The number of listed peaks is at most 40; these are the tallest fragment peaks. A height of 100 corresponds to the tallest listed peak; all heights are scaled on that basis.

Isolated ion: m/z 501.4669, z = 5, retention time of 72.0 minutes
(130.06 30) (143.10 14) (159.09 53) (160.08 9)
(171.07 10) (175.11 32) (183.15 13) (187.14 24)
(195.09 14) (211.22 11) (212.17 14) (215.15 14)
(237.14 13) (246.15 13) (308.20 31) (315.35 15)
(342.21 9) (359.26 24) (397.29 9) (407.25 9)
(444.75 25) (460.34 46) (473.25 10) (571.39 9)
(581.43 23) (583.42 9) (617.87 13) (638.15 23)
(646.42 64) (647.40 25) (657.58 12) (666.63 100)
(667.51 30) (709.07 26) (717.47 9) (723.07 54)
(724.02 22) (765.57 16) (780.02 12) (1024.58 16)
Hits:
1) AVHVKDDGLHGSDLIQTAWTLAR - 99%
PTMs: none | Calculated mass: 2502.2979 Da | Error: +0.1 ppm | Backbone bonds with an ion: 12 of 22 | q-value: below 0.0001 | Source protein: Electron transfer flavoprotein subunit beta (etfB, I7G6A9) | Residues: 85-107 | Species: Mycolicibacterium smegmatis | Order not fixed by the main ion series: A1-V2, K5-D7, G8-D13, I15-T17
Peak annotations:
a2	143.10
W immonium	159.09
b2	171.07
y1	175.11
y2	246.15
b3	308.20
y3-NH3	342.21
y3	359.26
b4	407.25
b13+++	444.75
y4	460.34
y5	646.42
y5 isotope	647.40
b13++	666.63
y6	717.47
b14++	723.07
b7	765.57

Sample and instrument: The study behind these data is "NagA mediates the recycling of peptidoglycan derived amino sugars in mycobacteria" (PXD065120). The sample analysed here came from Mycolicibacterium smegmatis. Sample conditions: material: whole cells; medium: Middlebrook 7H9; time: mid-exponential phase (OD600 0.8); genotype: wild type. Peptides were produced with trypsin as the protease. Source instrument: Orbitrap Fusion. Fragment masses are of low resolution, good to about 0.5 m/z.